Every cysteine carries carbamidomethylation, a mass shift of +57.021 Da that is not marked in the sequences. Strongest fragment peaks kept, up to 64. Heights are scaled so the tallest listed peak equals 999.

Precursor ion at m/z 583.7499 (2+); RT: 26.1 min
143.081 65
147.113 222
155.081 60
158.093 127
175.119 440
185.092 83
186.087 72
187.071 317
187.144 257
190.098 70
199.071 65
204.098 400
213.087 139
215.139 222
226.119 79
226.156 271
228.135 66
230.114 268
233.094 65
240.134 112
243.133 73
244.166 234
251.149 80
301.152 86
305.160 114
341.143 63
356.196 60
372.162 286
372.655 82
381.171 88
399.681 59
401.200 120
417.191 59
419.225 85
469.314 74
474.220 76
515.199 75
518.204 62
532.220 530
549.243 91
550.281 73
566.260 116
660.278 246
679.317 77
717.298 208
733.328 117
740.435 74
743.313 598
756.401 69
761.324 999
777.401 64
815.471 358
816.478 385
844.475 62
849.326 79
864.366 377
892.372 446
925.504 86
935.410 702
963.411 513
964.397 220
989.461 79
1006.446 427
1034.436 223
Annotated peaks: 186.087 [y2-H2O], 187.071 [y2-NH3], 204.098 [y2], 372.162 [b6-H2O(2+)], 372.655 [b6-NH3(2+)], 381.171 [b6(2+)], 417.191 [b3], 515.199 [b4-NH3], 532.220 [b4], 660.278 [b5], 733.328 [a6], 743.313 [b6-H2O], 761.324 [b6], 864.366 [a7], 892.372 [b7], 935.410 [a8], 963.411 [b8], 1006.446 [a9], 1034.436 [b9]
What it could be:
1) REMDQTMAAN	very strong, 99%
Modifications: none; Theoretical neutral mass: 1165.4856 Da; Precursor error: -0.3 ppm; Intensity explained: 53%; Bonds covered: 7 of 9; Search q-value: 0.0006; Peptide ends: one end was not made by the enzyme

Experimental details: The sample under study is from Equus caballus. The study examines systemic proteome changes in early equine pregnancy by comparing blood plasma from pregnant and non-pregnant Thoroughbred mares at day 14 after ovulation. Plasma results were aligned with proteomes of uterine fluid (histotroph) and conceptus yolk sac fluid from 14-day pregnant mares. The peptides come from proteins digested with trypsin. Precursors were fragmented using HCD.